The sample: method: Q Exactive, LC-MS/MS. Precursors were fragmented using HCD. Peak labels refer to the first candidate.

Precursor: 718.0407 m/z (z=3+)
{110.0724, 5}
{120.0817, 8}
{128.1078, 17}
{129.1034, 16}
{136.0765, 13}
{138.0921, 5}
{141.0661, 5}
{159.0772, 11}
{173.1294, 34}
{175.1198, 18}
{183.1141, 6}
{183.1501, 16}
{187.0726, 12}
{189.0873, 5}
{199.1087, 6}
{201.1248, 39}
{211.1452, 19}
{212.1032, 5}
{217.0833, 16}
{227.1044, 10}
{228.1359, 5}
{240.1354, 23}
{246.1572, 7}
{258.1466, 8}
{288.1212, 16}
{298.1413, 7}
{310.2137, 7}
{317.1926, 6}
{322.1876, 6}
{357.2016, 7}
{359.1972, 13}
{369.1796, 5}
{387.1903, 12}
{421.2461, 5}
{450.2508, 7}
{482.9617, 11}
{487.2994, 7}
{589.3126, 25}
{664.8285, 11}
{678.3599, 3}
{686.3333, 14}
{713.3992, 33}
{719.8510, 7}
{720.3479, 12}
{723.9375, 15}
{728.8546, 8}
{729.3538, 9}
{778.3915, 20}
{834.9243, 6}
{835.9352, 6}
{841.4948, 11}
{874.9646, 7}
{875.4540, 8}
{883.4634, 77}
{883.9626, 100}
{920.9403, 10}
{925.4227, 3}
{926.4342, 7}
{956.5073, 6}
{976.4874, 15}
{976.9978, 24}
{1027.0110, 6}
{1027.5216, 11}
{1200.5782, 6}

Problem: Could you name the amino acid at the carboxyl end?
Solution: Residue: arginine (R).

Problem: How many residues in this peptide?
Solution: 20 amino acid residues.

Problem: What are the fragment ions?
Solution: 175.1198 [y1 +R], 246.1572 [y2 +A], 317.1926 [y3 +A], 487.2994 [y5 +AV], 713.3992 [y7 +PE], 357.2016 [y7 2+], 841.4948 [y8 +K], 421.2461 [y8 2+], 956.5073 [y9 +D], 1200.5782 [y11 +ED], 664.8285 [y12 2+ +Q], 728.8546 [y13 2+ +Q], 778.3915 [y14 2+ +V], 834.9243 [y15 2+ +L], 883.4634 [y16 2+ +P], 976.4874 [y18 2+ +GE], 1027.0110 [y19 2+ +T], 201.1248 [b2 +VT], 258.1466 [b3 +G], 387.1903 [b4 +E], 720.3479 [b13 2+], 719.8510 [y13-H2O 2+], 183.1141 [b2-H2O], 240.1354 [b3-H2O], 369.1796 [b4-H2O], 173.1294 [a2], 141.0661 [int(TG-H2O)], 159.0772 [int(TG)], 183.1501 [int(PL-CO)], 187.0726 [int(GE)], 199.1087 [int(EP-CO)], 211.1452 [int(PL)], 227.1044 [int(EP)], 228.1359 [int(VQ)], 288.1212 [int(TGE)], 298.1413 [int(PEA)], 310.2137 [int(PLV)], 729.3538 [y13 2+ M+1], 883.9626 [y16 2+ M+1], 976.9978 [y18 2+ M+1], 1027.5216 [y19 2+ M+1]

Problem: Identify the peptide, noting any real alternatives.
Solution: {"VTGEPLVQQEDDKPEAVAAR": "99%"}